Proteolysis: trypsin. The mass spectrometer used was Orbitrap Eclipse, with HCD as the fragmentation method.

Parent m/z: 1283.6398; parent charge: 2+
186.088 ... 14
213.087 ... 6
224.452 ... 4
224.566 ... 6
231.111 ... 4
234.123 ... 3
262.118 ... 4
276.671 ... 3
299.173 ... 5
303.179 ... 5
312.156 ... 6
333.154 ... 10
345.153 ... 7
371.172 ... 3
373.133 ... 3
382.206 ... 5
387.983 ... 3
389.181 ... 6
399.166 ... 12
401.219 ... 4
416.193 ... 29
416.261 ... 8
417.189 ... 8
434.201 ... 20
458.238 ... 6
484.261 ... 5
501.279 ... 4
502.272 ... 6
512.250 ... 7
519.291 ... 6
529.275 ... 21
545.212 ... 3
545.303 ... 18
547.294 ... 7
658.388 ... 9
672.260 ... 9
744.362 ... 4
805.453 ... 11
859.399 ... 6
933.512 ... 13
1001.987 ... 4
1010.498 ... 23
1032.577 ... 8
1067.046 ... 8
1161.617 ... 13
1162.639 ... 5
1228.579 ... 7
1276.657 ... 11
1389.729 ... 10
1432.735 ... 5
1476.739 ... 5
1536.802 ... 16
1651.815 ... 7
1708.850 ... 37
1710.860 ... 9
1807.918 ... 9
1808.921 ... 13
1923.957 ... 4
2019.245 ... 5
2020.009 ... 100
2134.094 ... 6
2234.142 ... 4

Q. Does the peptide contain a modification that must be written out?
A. No.

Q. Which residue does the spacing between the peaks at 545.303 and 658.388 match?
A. The residue mass of leucine or isoleucine (L/I) is 113.084, which matches the gap of 113.085.

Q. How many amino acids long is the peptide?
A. Its length is 22 residues.

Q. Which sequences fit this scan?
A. ANFTLPDVGDFLDEVQFIELQR (prob. 99%)

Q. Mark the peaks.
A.
- y17, 2020.01
- y14, 1708.85
- b4-H2O, 416.19
- y17 2+, 1010.50
- b5-H2O, 529.28
- b4, 434.20
- y4, 545.30
- y12, 1536.80
- b2, 186.09
- y9, 1161.62
- y15 13C, 1808.92
- y7, 933.51
- y10, 1276.66
- y6, 805.45
- y11, 1389.73
- b3, 333.15
- y15, 1807.92
- y5, 658.39
- y8, 1032.58
- y18 2+, 1067.05
- y3, 416.26
- y13, 1651.82
- b5, 547.29
- int(PDV), 312.16
- a5, 519.29
- int(PD), 213.09
- y2, 303.18
- y19, 2234.14
- int(NF), 262.12
- y17-NH3 2+, 1001.99
- int(NF-CO), 234.12

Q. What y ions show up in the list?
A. y2, y3, y4, y5, y6, y7, y8, y9, y10, y11, y12, y13, y14, y15, y17, y18 and y19.